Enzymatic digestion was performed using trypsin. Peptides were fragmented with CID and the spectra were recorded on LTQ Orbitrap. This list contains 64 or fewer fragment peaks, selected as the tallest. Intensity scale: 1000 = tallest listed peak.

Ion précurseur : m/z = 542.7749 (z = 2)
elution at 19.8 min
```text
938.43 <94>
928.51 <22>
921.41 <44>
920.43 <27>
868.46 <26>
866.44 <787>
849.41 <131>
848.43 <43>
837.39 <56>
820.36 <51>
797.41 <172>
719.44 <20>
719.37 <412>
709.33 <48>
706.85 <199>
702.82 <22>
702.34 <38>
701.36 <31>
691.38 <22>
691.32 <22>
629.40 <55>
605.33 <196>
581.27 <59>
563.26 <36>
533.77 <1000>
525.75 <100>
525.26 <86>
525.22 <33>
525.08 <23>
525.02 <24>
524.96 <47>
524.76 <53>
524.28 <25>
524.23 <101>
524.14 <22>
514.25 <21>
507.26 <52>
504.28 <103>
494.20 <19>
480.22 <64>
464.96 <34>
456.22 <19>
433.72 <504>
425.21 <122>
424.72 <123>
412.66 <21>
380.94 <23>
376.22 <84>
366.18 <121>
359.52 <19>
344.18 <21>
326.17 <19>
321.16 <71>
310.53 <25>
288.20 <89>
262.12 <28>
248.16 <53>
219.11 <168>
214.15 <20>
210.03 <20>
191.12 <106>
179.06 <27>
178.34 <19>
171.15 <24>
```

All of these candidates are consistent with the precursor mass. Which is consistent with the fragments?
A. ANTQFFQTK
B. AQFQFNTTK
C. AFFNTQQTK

C, AFFNTQQTK.

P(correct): 0.99
Ion assignments: 191.12 = a2, 219.11 = b2, 248.16 = y2, 262.12 = internal FN, 366.18 = b3, 376.22 = y3, 424.72 = y7-H2O^2, 425.21 = y7-NH3^2, 433.72 = y7^2, 480.22 = b4, 504.28 = y4, 507.26 = y8^2, 533.77 = p-H2O^2, 563.26 = b5-H2O, 581.27 = b5, 605.33 = y5, 691.32 = b6-H2O, 701.36 = y6-H2O, 702.34 = y6-NH3, 709.33 = b6, 719.37 = y6, 820.36 = b7-NH3, 837.39 = b7, 848.43 = y7-H2O, 849.41 = y7-NH3, 866.44 = y7, 920.43 = b8-H2O, 921.41 = b8-NH3, 938.43 = b8